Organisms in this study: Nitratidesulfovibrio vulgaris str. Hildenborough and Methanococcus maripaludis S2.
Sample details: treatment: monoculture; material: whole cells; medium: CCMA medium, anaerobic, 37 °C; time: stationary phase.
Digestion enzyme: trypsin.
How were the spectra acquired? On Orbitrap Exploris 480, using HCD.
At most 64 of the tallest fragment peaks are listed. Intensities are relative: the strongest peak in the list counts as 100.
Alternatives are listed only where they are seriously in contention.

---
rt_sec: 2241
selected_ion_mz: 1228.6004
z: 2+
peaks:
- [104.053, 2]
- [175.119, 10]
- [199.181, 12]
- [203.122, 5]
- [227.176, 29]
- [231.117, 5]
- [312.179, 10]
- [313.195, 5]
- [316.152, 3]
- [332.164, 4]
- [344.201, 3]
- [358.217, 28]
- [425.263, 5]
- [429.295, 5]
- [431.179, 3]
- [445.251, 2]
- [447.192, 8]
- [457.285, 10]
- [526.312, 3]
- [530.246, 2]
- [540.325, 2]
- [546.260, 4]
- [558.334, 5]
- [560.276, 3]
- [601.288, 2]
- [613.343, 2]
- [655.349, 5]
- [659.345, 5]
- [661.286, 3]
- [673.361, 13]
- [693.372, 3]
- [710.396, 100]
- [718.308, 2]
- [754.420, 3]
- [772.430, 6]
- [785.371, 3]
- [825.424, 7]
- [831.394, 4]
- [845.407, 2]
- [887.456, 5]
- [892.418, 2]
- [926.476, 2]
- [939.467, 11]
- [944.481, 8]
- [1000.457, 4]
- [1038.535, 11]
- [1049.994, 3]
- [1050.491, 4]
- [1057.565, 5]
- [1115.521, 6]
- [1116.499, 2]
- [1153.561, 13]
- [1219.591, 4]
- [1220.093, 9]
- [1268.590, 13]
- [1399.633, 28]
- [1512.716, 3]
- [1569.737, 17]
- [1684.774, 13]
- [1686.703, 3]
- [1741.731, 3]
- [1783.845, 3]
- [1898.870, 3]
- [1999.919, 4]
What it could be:
- LIMVTDVDGIMDDVNDPSTLHR: 0.99
Theoretical neutral mass: 2455.1723 Da
Explained intensity: 91%
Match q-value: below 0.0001
Organism: Methanococcus maripaludis
Residues whose order the peaks leave open: none
Fragment assignments: y6 at 710.396; b2 at 227.176; b3 at 358.217; y12 at 1399.633; y14 at 1569.737; y15 at 1684.774; b6 at 673.361; y11 at 1268.590; y10 at 1153.561; a2 at 199.181; y8 at 939.467; y9 at 1038.535; y1 at 175.119; b4 at 457.285; y2 at 312.179; parent-NH3++ at 1220.093; internal MVTD at 447.192; b9 at 944.481; y7 at 825.424; b7 at 772.430; y20++ at 1115.521; b5 at 558.334; b6-H2O at 655.349; internal MV at 231.117; internal MV-CO at 203.122; b10 at 1057.565; y3 at 425.263; b8 at 887.456; parent-H2O++ at 1219.591; y19++ iso1 at 1050.491; internal MVT at 332.164; y18++ at 1000.457; y18 at 1999.919; y16 at 1783.845; y4 at 526.312; internal VTD at 316.152; y19++ at 1049.994; y13 at 1512.716; internal TDVD at 431.179; y17 at 1898.870; y14++ at 785.371; y6-NH3 at 693.372; internal IMV at 344.201; b7-H2O at 754.420; y5 at 613.343; imm. M at 104.053; internal IMVT at 445.251; y16++ at 892.418; b9-H2O at 926.476; b5-H2O at 540.325